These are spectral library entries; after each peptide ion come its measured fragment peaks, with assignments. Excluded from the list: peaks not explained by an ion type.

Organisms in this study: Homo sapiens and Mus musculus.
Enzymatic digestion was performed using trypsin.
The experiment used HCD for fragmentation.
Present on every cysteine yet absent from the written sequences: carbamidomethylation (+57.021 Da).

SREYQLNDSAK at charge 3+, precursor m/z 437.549
129.102 19 y1-H2O
130.086 11 y1-NH3
136.076 76 Y immonium
147.112 26 y1
200.138 4 y2-H2O
218.150 21 y2
227.114 17 b2-NH3
228.134 4 int(LN)
230.076 16 int(ND)
244.141 15 b2
268.627 5 b4²⁺
299.099 9 int(NDS-H2O)
305.182 32 y3
317.109 7 int(NDS)
324.172 3 y6²⁺
332.656 10 b5²⁺
345.188 12 a3
356.156 5 b3-NH3
373.183 55 b3
402.200 4 y4-H2O
420.209 40 y4
430.193 3 int(LNDS)
508.250 26 a4
516.242 4 y5-H2O
517.223 25 y5-NH3
518.235 11 b4-H2O
534.250 98 y5
536.246 78 b4
630.310 7 y6-NH3
636.313 18 a5
647.339 61 y6
664.303 100 b5
749.391 7 a6
758.365 17 y7-NH3
760.370 9 b6-NH3
777.388 9 b6
Reliability: 0.99

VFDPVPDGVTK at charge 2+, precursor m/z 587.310
120.081 60 F immonium
129.102 9 y1-H2O
130.086 3 y1-NH3
147.112 8 y1
157.097 2 int(GV)
169.133 17 int(PV-CO)
185.092 4 int(DP-CO)
197.128 13 int(PV)
201.123 17 int(VT)
213.086 7 int(DP)
219.149 61 a2
235.109 5 int(FD-CO)
247.144 22 b2
248.160 4 y2
258.145 2 int(GVT)
263.101 7 int(FD)
270.108 3 int(PDG)
312.156 5 int(DPV)
362.171 13 b3
369.177 9 int(VPDG)
404.250 12 y4
406.727 10 y8²⁺
470.227 4 int(PDGVT)
565.299 3 int(PVPDGV)
598.317 4 y6-H2O
616.330 100 y6
715.401 7 y7
794.436 3 y8-H2O
812.451 77 y8
909.468 3 y9-H2O
927.480 40 y9
1074.546 6 y10
Reliability: 0.99

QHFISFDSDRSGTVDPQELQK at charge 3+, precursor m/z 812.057
110.071 11 H immonium
129.102 13 y1-H2O
130.086 9 y1-NH3
147.113 16 y1
226.118 8 int(PQ)
248.114 36 b2-H2O
249.097 96 b2-NH3
257.162 8 y2-H2O
258.144 18 y2-NH3
266.124 28 b2
275.171 16 y2
285.135 5 int(HF)
355.161 15 int(PQE)
388.254 16 y3
395.183 8 b3-H2O
396.166 53 b3-NH3
413.193 20 b3
468.246 7 int(PQEL)
508.266 6 b4-H2O
509.248 12 b4-NH3
517.299 7 y4
679.359 10 y12²⁺
725.376 6 y6-NH3
742.409 100 y6
769.375 12 y20³⁺
780.383 23 y14²⁺
806.061 79 parent-H2O³⁺
837.881 57 b15-H2O²⁺
911.434 19 y16²⁺
946.440 6 y17-NH3²⁺
950.436 8 b17-H2O²⁺
954.949 76 y17²⁺
1011.490 45 y18²⁺
1014.955 12 b18-H2O²⁺
1015.455 17 b18-NH3²⁺
1071.994 7 b19-NH3²⁺
1076.518 5 y19-NH3²⁺
1085.032 72 y19²⁺
Reliability: 0.99

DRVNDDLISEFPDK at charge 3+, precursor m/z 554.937
120.081 9 F immonium
129.102 12 y1-H2O
130.086 4 y1-NH3
147.113 11 y1
189.086 4 int(SE-CO)
201.122 4 int(IS)
217.082 6 int(SE)
229.120 3 int(DL)
262.141 7 y2
358.155 5 b6²⁺
359.195 50 y3
506.262 19 y4
600.273 12 b5
617.295 4 y5-H2O
635.306 8 y5
715.301 100 b6
722.335 71 y6
828.384 78 b7
835.416 17 y7
Reliability: 0.99

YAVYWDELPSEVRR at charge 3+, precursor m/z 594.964
136.075 100 Y immonium
143.118 20 int(AV-CO)
159.091 8 W immonium
171.113 13 int(AV)
175.119 25 y1
185.092 8 int(PS)
201.123 13 int(EV-CO)
207.113 47 a2
229.119 7 int(EV)
235.107 52 b2
298.175 7 int(LPS)
334.176 10 b3
372.209 9 y6²⁺
428.753 12 y7²⁺
493.275 34 y8²⁺
550.786 18 y9²⁺
643.830 56 y10²⁺
725.359 88 y11²⁺
743.416 16 y6
774.891 56 y12²⁺
810.411 35 y13²⁺
Reliability: 0.99

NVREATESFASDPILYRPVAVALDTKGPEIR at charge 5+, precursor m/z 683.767
120.081 99 F immonium
186.123 9 a2
191.118 8 int(FA-CO)
207.112 17 int(SF-CO)
219.113 6 int(FA)
235.107 10 int(SF)
277.155 7 y5-H2O²⁺
288.203 18 y2
400.737 20 y7²⁺
435.208 14 b8-H2O²⁺
444.214 11 b8²⁺
514.300 6 y4
514.792 6 y9²⁺
570.301 8 b5
571.319 36 y5
633.365 11 y17³⁺
653.336 8 b6-H2O
671.068 6 y18³⁺
671.348 14 b6
699.415 9 y6
703.413 100 y19³⁺
741.755 18 y20³⁺
770.766 52 y21³⁺
794.446 57 y22³⁺
800.383 31 b7
869.410 34 b8-H2O
872.482 9 y24³⁺
887.422 48 b8
893.004 8 y16²⁺
915.489 18 y8
949.549 16 y17²⁺
1006.090 7 y18²⁺
1028.570 6 y9
1034.490 14 b9
1054.616 24 y19²⁺
1099.619 10 y10
Reliability: 0.99